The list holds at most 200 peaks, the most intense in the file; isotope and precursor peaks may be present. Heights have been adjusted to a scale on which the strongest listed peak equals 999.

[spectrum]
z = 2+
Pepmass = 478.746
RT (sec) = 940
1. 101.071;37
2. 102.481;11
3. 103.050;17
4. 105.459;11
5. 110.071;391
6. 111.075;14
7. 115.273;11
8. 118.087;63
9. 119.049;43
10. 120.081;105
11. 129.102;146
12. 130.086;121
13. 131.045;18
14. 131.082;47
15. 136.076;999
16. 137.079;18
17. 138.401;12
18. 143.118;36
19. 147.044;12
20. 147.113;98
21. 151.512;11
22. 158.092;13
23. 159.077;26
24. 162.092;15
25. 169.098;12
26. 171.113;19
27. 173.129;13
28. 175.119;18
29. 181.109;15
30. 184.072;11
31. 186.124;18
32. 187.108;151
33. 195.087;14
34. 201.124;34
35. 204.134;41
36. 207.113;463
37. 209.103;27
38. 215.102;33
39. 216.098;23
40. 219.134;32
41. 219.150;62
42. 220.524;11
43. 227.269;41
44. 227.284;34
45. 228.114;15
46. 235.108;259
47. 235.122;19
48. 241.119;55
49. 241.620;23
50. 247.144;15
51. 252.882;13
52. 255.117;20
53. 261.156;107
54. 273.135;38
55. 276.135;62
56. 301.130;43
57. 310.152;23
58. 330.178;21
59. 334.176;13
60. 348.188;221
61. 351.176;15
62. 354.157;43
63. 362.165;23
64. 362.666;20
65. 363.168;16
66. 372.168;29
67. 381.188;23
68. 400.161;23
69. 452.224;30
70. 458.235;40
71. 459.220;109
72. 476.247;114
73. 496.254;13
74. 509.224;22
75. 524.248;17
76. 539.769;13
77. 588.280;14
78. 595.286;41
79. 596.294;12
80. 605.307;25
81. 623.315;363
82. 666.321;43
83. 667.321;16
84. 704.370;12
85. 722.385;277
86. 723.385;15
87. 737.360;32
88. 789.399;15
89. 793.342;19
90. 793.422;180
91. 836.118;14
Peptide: YAVFQSGGK
Confidence in the match: 0.99
Chemical formula: C44H65N11O13
Bonds covered: 8 of 8
Observed mass: 955.477 Da
Order not shown by the fragments: none
Annotated peaks:
101.071 → immonium Q
120.081 → immonium F
129.102 → y1-H2O
130.086 → y1-NH3
136.076 → immonium Y
137.079 → immonium Y iso1
143.118 → AV-CO internal
147.113 → y1
171.113 → AV internal
186.124 → y2-H2O
187.108 → y2-NH3
204.134 → y2
207.113 → a2
216.098 → QS internal
219.150 → VF-CO internal
235.108 → b2
247.144 → VF internal
261.156 → y3
276.135 → FQ internal
330.178 → y4-H2O
334.176 → b3
348.188 → y4
363.168 → FQS internal
458.235 → y5-H2O
459.220 → y5-NH3
476.247 → y5
605.307 → y6-H2O
623.315 → y6
704.370 → y7-H2O
722.385 → y7
723.385 → y7 iso1
793.422 → y8

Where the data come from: The peptides come from proteins digested with trypsin. Fragmentation method: HCD.